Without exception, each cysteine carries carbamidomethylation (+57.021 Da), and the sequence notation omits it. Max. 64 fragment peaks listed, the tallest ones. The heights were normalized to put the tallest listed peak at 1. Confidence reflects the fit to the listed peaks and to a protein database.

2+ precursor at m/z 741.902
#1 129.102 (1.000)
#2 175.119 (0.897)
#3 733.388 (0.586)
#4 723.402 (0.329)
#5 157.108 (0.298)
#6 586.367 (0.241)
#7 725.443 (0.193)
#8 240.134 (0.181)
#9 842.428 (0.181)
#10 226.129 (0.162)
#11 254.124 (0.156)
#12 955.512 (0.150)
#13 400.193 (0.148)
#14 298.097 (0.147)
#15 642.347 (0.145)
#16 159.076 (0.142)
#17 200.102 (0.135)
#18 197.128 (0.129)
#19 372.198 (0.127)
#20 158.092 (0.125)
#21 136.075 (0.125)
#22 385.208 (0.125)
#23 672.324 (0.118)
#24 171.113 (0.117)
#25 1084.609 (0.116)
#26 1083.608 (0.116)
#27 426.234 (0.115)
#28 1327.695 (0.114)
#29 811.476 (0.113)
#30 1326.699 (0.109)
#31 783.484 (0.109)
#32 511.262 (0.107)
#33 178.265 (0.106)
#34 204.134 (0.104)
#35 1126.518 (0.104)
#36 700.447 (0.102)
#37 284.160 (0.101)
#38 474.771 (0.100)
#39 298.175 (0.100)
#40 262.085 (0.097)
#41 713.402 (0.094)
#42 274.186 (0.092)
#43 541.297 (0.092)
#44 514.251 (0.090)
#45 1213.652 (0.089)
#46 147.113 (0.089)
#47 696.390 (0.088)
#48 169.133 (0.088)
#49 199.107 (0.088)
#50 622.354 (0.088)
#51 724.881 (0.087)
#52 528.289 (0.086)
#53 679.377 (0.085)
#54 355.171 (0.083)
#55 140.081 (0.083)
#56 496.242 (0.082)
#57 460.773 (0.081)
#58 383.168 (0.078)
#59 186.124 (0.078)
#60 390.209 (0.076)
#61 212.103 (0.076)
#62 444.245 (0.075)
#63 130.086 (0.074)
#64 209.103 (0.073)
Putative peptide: RNEKIAVHCTVR (confident, 99%)
Chemical formula: C61H107N23O18S; Explained intensity: 41%; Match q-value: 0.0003; Protein: Large ribosomal subunit protein uL5 (RPL11, P62913); Protein's organism: Homo sapiens; Order taken from the database: N2-E3, A6-V7, C9-T10
Interpreted peaks: 157.108 y1-H2O, 158.092 y1-NH3, 175.119 y1, 254.124 b2-NH3, 274.186 y2, 372.198 a3, 383.168 b3-NH3, 400.193 b3, 474.771 b8++, 511.262 b4-NH3, 528.289 b4, 672.324 y5, 733.388 prec-NH3++, 783.484 a7, 811.476 b7, 842.428 y7, 955.512 y8, 1083.608 y9, 1084.609 y9 13C, 1326.699 y11, 1327.695 y11 13C

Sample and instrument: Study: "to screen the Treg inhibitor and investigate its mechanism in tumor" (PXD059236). The material is from Homo sapiens. Conditions of this sample: strain: HEK293T expressing RUNX1-Clu-Myc; genotype: overexpression of RUNX1-Clu-Myc; treatment: MG132 then Lanatoside C; dose: MG132 5 µM; time: MG132 1 h, then Lanatoside C 6 h. Cleaved with trypsin. MS2 spectra: HCD, acquired on Orbitrap Fusion Lumos.